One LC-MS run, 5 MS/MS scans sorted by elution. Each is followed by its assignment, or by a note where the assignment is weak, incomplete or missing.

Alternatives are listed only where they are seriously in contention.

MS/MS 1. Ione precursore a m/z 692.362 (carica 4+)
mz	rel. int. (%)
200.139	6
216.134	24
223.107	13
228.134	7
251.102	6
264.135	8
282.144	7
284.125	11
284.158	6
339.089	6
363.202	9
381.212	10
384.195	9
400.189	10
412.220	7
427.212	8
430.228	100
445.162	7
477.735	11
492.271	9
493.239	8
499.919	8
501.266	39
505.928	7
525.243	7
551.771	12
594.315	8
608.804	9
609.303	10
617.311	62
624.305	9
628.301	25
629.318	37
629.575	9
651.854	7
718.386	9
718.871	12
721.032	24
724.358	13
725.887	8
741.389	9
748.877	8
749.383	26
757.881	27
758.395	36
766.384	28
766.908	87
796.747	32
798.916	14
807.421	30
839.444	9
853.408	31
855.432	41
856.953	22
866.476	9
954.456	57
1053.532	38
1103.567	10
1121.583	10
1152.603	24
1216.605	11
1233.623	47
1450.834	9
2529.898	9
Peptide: YSKNILDRQDPPSVVVTSHQAPGEK picked at isotope +1, 0.90
Assigned peaks:
430.23	y4+
501.27	y5+
629.32	y6+
766.38	y7+
853.41	y8+
427.21	y8++
954.46	y9+
477.74	y9++
1053.53	y10+
1152.60	y11+
718.39	y14++
766.91	y15++
758.40	y21+++
251.10	b2+
493.24	b4+
1233.62	b10+
617.31	b10++
757.88	b13++
807.42	b14++
856.95	b15++
412.22	y4-H2O+
1216.61	b10-NH3+
608.80	b10-NH3++
748.88	b13-H2O++
798.92	b14-NH3++
223.11	a2+
200.14	int. NI-CO
216.13	int. SK
228.13	int. NI
264.14	int. PPS-H2O
282.14	int. PPS
284.13	int. PGE
284.16	int. PSV
381.21	int. PPSV
609.30	b10-NH3++ isotope
749.38	b13-H2O++ isotope

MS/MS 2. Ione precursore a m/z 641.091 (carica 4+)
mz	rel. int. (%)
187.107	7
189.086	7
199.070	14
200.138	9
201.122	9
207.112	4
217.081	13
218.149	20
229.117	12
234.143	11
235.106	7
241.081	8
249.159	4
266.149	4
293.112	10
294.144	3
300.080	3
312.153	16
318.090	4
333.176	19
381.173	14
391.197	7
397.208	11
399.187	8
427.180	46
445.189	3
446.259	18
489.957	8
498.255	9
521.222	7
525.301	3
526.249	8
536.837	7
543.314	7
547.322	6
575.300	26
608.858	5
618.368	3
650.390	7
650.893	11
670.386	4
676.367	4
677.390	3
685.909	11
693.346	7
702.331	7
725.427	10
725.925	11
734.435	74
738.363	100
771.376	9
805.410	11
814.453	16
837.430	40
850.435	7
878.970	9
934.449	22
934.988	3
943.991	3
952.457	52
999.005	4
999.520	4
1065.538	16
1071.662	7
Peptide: AKAYLEEEC(+57.02)PATLRKYLKYSK, 0.99
Assigned peaks:
234.14	y2+
397.21	y3+
525.30	y4+
650.39	y10++
685.91	y11++
734.44	y12++
489.96	y12+++
814.45	y13++
878.97	y14++
200.14	b2+
547.32	b5+
676.37	b6+
805.41	b7+
934.45	b8+
677.39	y11-NH3++
725.43	y12-H2O++
725.93	y12-NH3++
934.99	y15-NH3++
999.01	y16-H2O++
650.89	y10++ isotope

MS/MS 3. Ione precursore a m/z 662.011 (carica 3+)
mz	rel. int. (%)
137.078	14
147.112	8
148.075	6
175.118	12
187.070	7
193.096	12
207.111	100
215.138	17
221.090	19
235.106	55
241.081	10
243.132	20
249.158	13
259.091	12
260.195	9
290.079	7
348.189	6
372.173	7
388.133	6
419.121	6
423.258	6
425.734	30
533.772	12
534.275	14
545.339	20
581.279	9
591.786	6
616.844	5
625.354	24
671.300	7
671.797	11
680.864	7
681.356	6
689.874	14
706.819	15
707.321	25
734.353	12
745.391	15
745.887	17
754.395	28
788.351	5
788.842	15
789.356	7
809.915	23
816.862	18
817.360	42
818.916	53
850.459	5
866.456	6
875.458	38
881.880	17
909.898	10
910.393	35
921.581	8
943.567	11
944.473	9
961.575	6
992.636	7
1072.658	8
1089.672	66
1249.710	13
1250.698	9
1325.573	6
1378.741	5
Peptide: AYLEEEC(+57.02)PATLRKYLK, 0.99
Assigned peaks:
147.11	y1+
260.20	y2+
423.26	y3+
921.58	y7+
1089.67	y9+
545.34	y9++
1249.71	y10+
625.35	y10++
1378.74	y11+
689.87	y11++
754.40	y12++
818.92	y13++
875.46	y14++
235.11	b2+
348.19	b3+
616.84	y10-NH3++
680.86	y11-H2O++
681.36	y11-NH3++
745.39	y12-H2O++
745.89	y12-NH3++
809.92	y13-H2O++
866.46	y14-H2O++
207.11	a2+
215.14	int. TL
241.08	int. EE-H2O
243.13	int. LE
259.09	int. EE
290.08	int. EC(+57.02)
372.17	int. LEE
388.13	int. EEE
419.12	int. EEC(+57.02)

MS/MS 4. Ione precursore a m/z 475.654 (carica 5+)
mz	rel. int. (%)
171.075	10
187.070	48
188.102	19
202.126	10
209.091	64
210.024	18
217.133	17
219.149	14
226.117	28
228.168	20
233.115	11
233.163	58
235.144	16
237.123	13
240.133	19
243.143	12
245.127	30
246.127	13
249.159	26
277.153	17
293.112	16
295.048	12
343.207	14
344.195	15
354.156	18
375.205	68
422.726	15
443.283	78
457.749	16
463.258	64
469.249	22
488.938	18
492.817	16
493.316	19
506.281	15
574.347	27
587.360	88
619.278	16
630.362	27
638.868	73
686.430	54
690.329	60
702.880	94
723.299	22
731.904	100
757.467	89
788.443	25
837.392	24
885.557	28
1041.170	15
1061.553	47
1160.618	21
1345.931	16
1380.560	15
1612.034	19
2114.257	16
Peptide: NTYEKYLGEEYVKAVGNLRK, 0.90
Assigned peaks:
587.36	y5+
686.43	y6+
757.47	y7+
885.56	y8+
443.28	y8++
492.82	y9++
574.35	y10++
638.87	y11++
731.90	y13++
788.44	y14++
630.36	y11-NH3++
619.28	b5-NH3+
188.10	a2+
493.32	y9++ isotope

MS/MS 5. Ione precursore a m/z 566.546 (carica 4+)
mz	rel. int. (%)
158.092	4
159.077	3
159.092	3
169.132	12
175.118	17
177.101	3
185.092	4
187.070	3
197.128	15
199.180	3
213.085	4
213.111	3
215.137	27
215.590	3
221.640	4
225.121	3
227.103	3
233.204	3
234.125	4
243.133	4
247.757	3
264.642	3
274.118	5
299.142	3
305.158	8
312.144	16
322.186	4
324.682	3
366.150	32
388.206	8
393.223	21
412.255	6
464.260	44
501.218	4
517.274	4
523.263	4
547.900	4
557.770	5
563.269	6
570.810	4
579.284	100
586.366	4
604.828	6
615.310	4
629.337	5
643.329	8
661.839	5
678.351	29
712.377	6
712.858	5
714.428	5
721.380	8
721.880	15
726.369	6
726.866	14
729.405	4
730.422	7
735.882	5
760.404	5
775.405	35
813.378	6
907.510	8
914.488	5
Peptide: ELISERWKNFPSPVDAAFR picked at isotope +1, 0.75; else ELISERWKN(+0.98)FPSPVDAAFR, 0.15
Assigned peaks for the first candidate:
175.12	y1+
322.19	y2+
393.22	y3+
464.26	y4+
579.28	y5+
678.35	y6+
775.41	y7+
388.21	y7++
243.13	b2+
158.09	y1-NH3+
305.16	y2-NH3+
225.12	b2-H2O+
643.33	b10-H2O++
215.14	a2+
159.08	int. DA-CO
169.13	int. PV-CO
185.09	int. PS
187.07	int. DA
197.13	int. PV
159.09	immonium W

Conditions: Origin (species): Homo sapiens. Sample conditions: material: urine; method: MStern blot, Q Exactive, 75 min gradient, DDA. Protein cleavage by trypsin. Ion dissociation was performed by HCD.